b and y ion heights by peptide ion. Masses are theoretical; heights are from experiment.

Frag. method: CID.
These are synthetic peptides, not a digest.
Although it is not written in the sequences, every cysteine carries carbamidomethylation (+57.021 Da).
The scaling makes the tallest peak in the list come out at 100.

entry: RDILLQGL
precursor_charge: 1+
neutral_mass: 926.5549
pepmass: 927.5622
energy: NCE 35
MZ: [272.135, 317.182, 385.219, 430.266, 498.303, 543.350, 611.388, 656.434, 739.446, 771.461, 796.468]
relInt: [32, 8, 19, 5, 39, 3, 93, 9, 100, 4, 93]
ion: ["b2", "y3", "b3", "y4", "b4", "y5", "b5", "y6", "b6", "y7", "b7"]

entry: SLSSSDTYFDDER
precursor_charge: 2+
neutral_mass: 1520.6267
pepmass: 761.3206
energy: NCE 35
MZ: [288.155, 304.162, 375.187, 419.188, 462.219, 530.715, 534.215, 574.231, 577.246, 617.747, 661.263, 678.294, 681.284, 717.805, 841.357, 844.347, 945.395, 988.426, 1060.422, 1103.453, 1147.454, 1218.480, 1234.486, 1321.518, 1347.522]
relInt: [7, 15, 3, 9, 3, 1, 36, 5, 12, 2, 100, 18, 92, 3, 19, 58, 38, 11, 36, 10, 33, 13, 28, 37, 5]
ion: ["b3", "y2", "b4", "y3", "b5", "y8^2+", "y4", "y9^2+", "b6", "y10^2+", "y11^2+", "b7", "y5", "y12^2+", "b8", "y6", "y7", "b9", "y8", "b10", "y9", "b11", "y10", "y11", "b12"]

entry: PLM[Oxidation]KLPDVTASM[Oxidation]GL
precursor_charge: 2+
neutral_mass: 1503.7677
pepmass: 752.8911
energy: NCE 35
MZ: [211.144, 336.159, 358.180, 406.223, 423.191, 486.274, 494.228, 506.281, 574.305, 585.315, 595.276, 599.359, 647.823, 658.833, 687.344, 694.344, 696.411, 704.365, 809.371, 811.438, 906.424, 910.507, 1011.554, 1019.508, 1082.591, 1147.603, 1169.623, 1294.638, 1316.659, 1373.680, 1407.722]
relInt: [1, 12, 11, 1, 21, 25, 16, 2, 2, 7, 53, 62, 21, 15, 21, 23, 16, 10, 2, 16, 100, 68, 26, 18, 35, 10, 14, 9, 1, 1, 1]
ion: ["b2", "y3", "b3", "b7^2+", "y4", "b4", "y5", "b9^2+", "y11^2+", "b11^2+", "y6", "b5", "y12^2+", "b12^2+", "b13^2+", "y7", "b6", "y13^2+", "y8", "b7", "y9", "b8", "b9", "y10", "b10", "y11", "b11", "y12", "b12", "b13", "y13"]

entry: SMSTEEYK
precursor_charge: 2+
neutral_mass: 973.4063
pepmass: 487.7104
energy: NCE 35
MZ: [147.113, 219.080, 284.634, 306.112, 310.176, 335.158, 378.674, 407.159, 439.219, 444.194, 536.202, 568.261, 665.245, 669.309, 756.341, 828.308, 887.382]
relInt: [7, 24, 1, 3, 5, 1, 1, 1, 2, 7, 1, 5, 2, 9, 100, 3, 1]
ion: ["y1", "b2", "y4^2+", "b3", "y2", "y5^2+", "y6^2+", "b4", "y3", "y7^2+", "b5", "y4", "b6", "y5", "y6", "b7", "y7"]

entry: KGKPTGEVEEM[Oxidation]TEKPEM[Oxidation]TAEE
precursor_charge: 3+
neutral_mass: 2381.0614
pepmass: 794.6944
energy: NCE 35
MZ: [277.103, 285.174, 314.219, 348.140, 399.229, 411.271, 449.188, 463.751, 475.710, 512.319, 528.272, 540.232, 590.756, 596.223, 601.790, 652.314, 698.383, 716.835, 725.266, 728.795, 780.882, 797.452, 822.319, 829.409, 893.930, 907.371, 926.494, 935.882, 950.414, 967.448, 986.406, 1017.972, 1034.932, 1053.490, 1055.537, 1079.456, 1098.980, 1118.011, 1127.490, 1180.504, 1202.572, 1303.620, 1327.539, 1432.662, 1456.582, 1560.757, 1585.624, 1684.693]
relInt: [3, 1, 1, 1, 1, 1, 2, 1, 1, 1, 3, 1, 2, 3, 6, 6, 5, 12, 1, 2, 21, 1, 7, 1, 9, 1, 3, 3, 5, 21, 2, 13, 1, 100, 4, 2, 1, 45, 6, 5, 1, 1, 1, 1, 1, 1, 1, 1]
ion: ["y2", "b6^2+", "b3", "y3", "b8^2+", "b4", "y4", "b9^2+", "y8^2+", "b5", "b10^2+", "y9^2+", "y10^2+", "y5", "b11^2+", "b12^2+", "b7", "b13^2+", "y6", "y12^2+", "b14^2+", "b8", "y7", "b15^2+", "b16^2+", "y15^2+", "b9", "y16^2+", "y8", "b17^2+", "y17^2+", "b18^2+", "y18^2+", "b19^2+", "b10", "y9", "y19^2+", "b20^2+", "y20^2+", "y10", "b11", "b12", "y11", "b13", "y12", "b14", "y13", "y14"]

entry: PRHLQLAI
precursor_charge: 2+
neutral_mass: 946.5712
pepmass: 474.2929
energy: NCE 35
MZ: [203.139, 252.656, 254.161, 316.685, 347.716, 373.227, 391.220, 408.746, 444.282, 504.304, 557.366, 632.363, 694.425, 745.447, 816.484, 850.526]
relInt: [2, 1, 2, 7, 1, 30, 2, 100, 2, 5, 1, 9, 2, 5, 3, 1]
ion: ["y2", "b4^2+", "b2", "b5^2+", "y6^2+", "b6^2+", "b3", "b7^2+", "y4", "b4", "y5", "b5", "y6", "b6", "b7", "y7"]

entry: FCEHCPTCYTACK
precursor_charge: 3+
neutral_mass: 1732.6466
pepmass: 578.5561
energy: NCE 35
MZ: [189.594, 240.118, 287.608, 307.143, 308.106, 321.649, 367.623, 378.181, 401.665, 416.149, 437.149, 452.189, 466.673, 479.228, 500.715, 546.688, 574.208, 580.730, 628.220, 642.292, 649.260, 678.744, 713.781, 714.263, 734.238, 793.796, 794.278, 802.322, 831.291, 903.370, 932.339, 1000.423, 1092.370, 1160.453, 1255.433, 1356.481, 1427.518]
relInt: [1, 2, 1, 9, 22, 5, 10, 24, 23, 3, 4, 1, 33, 66, 57, 34, 3, 1, 14, 100, 21, 11, 85, 85, 28, 67, 67, 73, 1, 8, 12, 17, 6, 5, 2, 1, 1]
ion: ["y3^2+", "y4^2+", "b4^2+", "y2", "b2", "y5^2+", "b5^2+", "y3", "y6^2+", "b6^2+", "b3", "y7^2+", "b7^2+", "y4", "y8^2+", "b8^2+", "b4", "y9^2+", "b9^2+", "y5", "y10^2+", "b10^2+", "y11^2+", "b11^2+", "b5", "y12^2+", "b12^2+", "y6", "b6", "y7", "b7", "y8", "b8", "y9", "b9", "b10", "b11"]

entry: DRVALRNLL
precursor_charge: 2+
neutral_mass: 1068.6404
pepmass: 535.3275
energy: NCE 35
MZ: [245.186, 258.169, 272.135, 278.166, 350.229, 356.217, 359.229, 371.204, 399.763, 413.238, 442.241, 469.780, 477.814, 515.330, 555.325, 628.414, 699.451, 711.426, 798.520, 825.469, 938.553, 954.621]
relInt: [1, 1, 2, 1, 1, 6, 1, 1, 1, 8, 2, 16, 100, 2, 2, 2, 5, 2, 8, 2, 1, 1]
ion: ["y2", "y4^2+", "b2", "b5^2+", "y6^2+", "b6^2+", "y3", "b3", "y7^2+", "b7^2+", "b4", "b8^2+", "y8^2+", "y4", "b5", "y5", "y6", "b6", "y7", "b7", "b8", "y8"]

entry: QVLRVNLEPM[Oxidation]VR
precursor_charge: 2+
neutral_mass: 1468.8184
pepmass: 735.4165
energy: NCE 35
MZ: [228.134, 274.187, 341.218, 412.261, 421.223, 487.260, 497.319, 518.276, 565.311, 596.388, 647.318, 648.361, 671.387, 710.431, 760.402, 823.515, 874.445, 952.557, 973.514, 1049.610, 1129.615, 1196.646, 1242.699, 1295.714, 1341.767]
relInt: [1, 2, 2, 1, 1, 1, 3, 53, 3, 3, 4, 4, 11, 6, 4, 5, 6, 100, 7, 1, 1, 2, 1, 6, 3]
ion: ["b2", "y2", "b3", "b7^2+", "y3", "y8^2+", "b4", "y4", "y9^2+", "b5", "y5", "b11^2+", "y11^2+", "b6", "y6", "b7", "y7", "b8", "y8", "b9", "y9", "b10", "y10", "b11", "y11"]

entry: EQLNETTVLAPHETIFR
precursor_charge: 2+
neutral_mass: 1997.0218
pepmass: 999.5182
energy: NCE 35
MZ: [322.187, 371.193, 435.271, 485.235, 485.759, 536.319, 542.301, 591.835, 614.278, 642.359, 665.362, 667.341, 692.883, 715.326, 731.862, 757.404, 782.386, 802.421, 814.426, 816.373, 838.928, 870.968, 899.473, 915.442, 934.997, 970.510, 1028.526, 1083.595, 1099.563, 1182.663, 1283.711, 1333.675, 1384.758, 1462.717, 1513.801, 1627.844, 1676.849, 1740.928, 1823.917, 1868.986]
relInt: [1, 1, 1, 1, 1, 4, 1, 1, 2, 1, 4, 1, 1, 2, 1, 1, 1, 2, 3, 2, 2, 5, 100, 8, 3, 61, 6, 52, 13, 15, 14, 1, 14, 4, 4, 3, 1, 2, 2, 1]
ion: ["y2", "b3", "y3", "b4", "y8^2+", "y4", "y9^2+", "y10^2+", "b5", "y11^2+", "y5", "b12^2+", "y12^2+", "b6", "b13^2+", "y13^2+", "b14^2+", "y6", "y14^2+", "b7", "b15^2+", "y15^2+", "y7", "b8", "y16^2+", "y8", "b9", "y9", "b10", "y10", "y11", "b12", "y12", "b13", "y13", "y14", "b15", "y15", "b16", "y16"]

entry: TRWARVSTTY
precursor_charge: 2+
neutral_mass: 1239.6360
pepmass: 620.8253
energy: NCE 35
MZ: [182.081, 258.156, 283.129, 336.190, 384.177, 399.211, 429.241, 444.235, 471.209, 492.251, 515.273, 530.288, 570.277, 570.301, 671.374, 726.378, 770.442, 797.415, 857.474, 958.522, 983.495, 1059.569, 1139.596]
relInt: [10, 10, 20, 14, 6, 3, 5, 7, 3, 13, 10, 100, 13, 13, 3, 12, 6, 12, 2, 4, 31, 10, 1]
ion: ["y1", "b2", "y2", "b5^2+", "y3", "y7^2+", "b7^2+", "b3", "y4", "y8^2+", "b4", "b9^2+", "y5", "y9^2+", "b5", "y6", "b6", "y7", "b7", "b8", "y8", "b9", "y9"]

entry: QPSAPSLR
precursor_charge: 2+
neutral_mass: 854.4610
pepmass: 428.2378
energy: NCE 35
MZ: [175.119, 226.119, 236.648, 272.166, 288.203, 313.151, 315.682, 364.208, 375.235, 384.188, 472.288, 543.325, 568.273, 630.357, 681.357, 727.410]
relInt: [4, 2, 5, 1, 3, 1, 10, 3, 3, 2, 100, 2, 1, 4, 1, 1]
ion: ["y1", "b2", "y4^2+", "y5^2+", "y2", "b3", "y6^2+", "y7^2+", "y3", "b4", "y4", "y5", "b6", "y6", "b7", "y7"]

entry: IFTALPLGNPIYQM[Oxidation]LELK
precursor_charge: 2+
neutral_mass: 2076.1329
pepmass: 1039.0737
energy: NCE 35
MZ: [362.207, 389.239, 433.245, 502.324, 546.329, 575.812, 632.834, 643.381, 649.359, 661.345, 756.465, 766.413, 777.417, 813.487, 822.955, 858.474, 908.997, 927.530, 940.481, 982.532, 1024.583, 1053.565, 1137.667, 1150.618, 1264.661, 1300.730, 1321.682, 1428.789, 1434.766, 1531.819, 1575.824, 1644.903, 1688.908, 1715.940, 1816.988, 1817.951, 1931.035]
relInt: [1, 2, 9, 3, 17, 1, 1, 2, 3, 1, 5, 33, 5, 5, 9, 4, 4, 12, 10, 1, 1, 1, 3, 31, 12, 4, 14, 2, 2, 100, 1, 3, 2, 1, 1, 2, 1]
ion: ["b3", "y3", "b4", "y4", "b5", "y9^2+", "y10^2+", "b6", "y5", "y11^2+", "b7", "y13^2+", "y6", "b8", "y14^2+", "y15^2+", "y16^2+", "b9", "y7", "y17^2+", "b10", "y8", "b11", "y9", "y10", "b12", "y11", "b13", "y12", "y13", "b14", "y14", "b15", "y15", "y16", "b16", "b17"]